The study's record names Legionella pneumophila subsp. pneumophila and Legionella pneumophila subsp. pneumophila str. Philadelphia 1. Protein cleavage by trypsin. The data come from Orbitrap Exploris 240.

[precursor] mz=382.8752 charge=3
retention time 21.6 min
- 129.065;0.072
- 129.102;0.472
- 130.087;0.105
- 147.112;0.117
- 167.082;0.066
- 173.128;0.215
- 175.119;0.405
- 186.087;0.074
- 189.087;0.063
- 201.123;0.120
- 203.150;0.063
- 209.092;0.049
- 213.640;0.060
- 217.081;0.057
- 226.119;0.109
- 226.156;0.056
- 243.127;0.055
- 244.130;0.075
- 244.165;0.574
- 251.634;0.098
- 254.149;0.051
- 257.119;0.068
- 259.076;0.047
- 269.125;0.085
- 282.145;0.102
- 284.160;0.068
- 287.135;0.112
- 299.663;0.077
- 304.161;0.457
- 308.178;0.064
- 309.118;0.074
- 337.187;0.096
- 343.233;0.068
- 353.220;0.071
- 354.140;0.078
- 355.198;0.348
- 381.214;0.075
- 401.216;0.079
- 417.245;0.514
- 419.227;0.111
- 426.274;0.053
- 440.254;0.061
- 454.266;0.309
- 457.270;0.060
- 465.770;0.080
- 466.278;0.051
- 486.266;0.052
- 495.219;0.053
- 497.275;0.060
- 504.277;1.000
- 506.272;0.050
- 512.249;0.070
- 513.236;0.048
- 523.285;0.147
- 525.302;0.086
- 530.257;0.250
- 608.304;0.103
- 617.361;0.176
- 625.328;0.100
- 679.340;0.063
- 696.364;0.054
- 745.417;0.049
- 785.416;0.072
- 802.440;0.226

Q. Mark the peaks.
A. 173.13 (int LS-CO), 175.12 (y1), 186.09 (int GQ), 189.09 (a2), 201.12 (int LS), 217.08 (b2), 244.13 (y4-NH3²⁺), 257.12 (b5-NH3²⁺), 287.14 (y2-NH3), 304.16 (y2), 417.25 (y3), 465.77 (y8²⁺), 486.27 (y4-H2O), 504.28 (y4), 512.25 (b5-H2O), 523.29 (y9²⁺), 530.26 (b5), 617.36 (y5), 625.33 (b6-H2O), 745.42 (y6), 785.42 (y7-NH3), 802.44 (y7)

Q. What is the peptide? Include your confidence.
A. TDKGQLSIER (confidence 99%)

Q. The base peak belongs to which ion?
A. You are looking at y4 at m/z 504.277, which corresponds to the last 4 residues (SIER), charge 1+.